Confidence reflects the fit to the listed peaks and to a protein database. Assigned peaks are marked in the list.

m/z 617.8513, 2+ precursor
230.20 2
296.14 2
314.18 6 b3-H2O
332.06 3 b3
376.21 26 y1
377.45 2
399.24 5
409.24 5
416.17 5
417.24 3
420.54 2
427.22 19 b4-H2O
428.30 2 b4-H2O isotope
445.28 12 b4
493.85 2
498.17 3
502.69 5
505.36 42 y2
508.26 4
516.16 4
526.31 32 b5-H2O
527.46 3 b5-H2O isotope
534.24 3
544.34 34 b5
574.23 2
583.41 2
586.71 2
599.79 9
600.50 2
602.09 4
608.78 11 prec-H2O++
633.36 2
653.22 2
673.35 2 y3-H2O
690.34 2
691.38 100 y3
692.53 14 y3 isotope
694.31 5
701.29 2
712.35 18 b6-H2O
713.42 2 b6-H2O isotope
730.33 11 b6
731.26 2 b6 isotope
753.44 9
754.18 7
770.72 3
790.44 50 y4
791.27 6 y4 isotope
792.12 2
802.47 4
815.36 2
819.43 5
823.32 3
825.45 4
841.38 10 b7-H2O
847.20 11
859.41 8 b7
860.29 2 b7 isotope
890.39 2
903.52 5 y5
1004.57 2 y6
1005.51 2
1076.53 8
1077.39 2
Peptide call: ETTIVWEK[TMT6plex]
Conf.: very strong, 99%
Other possibilities: none found
PTMs: a TMT 6/10/11-plex tag on K8 | Elemental formula: C54[13C]4H92N11[15N]O17 | Cleavages seen: 6 of 7 | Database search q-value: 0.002 | Measured neutral mass: 1233.688 Da | Residues whose order the peaks leave open: E1-T2

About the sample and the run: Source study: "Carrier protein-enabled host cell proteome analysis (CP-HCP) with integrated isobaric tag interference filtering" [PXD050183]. The specimen is from Escherichia coli. Recorded for this sample: strain: DH5-alpha; material: cell lysate digest; medium: LB broth. Enzyme: trypsin. Data were collected with CID fragmentation on Orbitrap Fusion. Fragment m/z values are accurate only to about 0.5.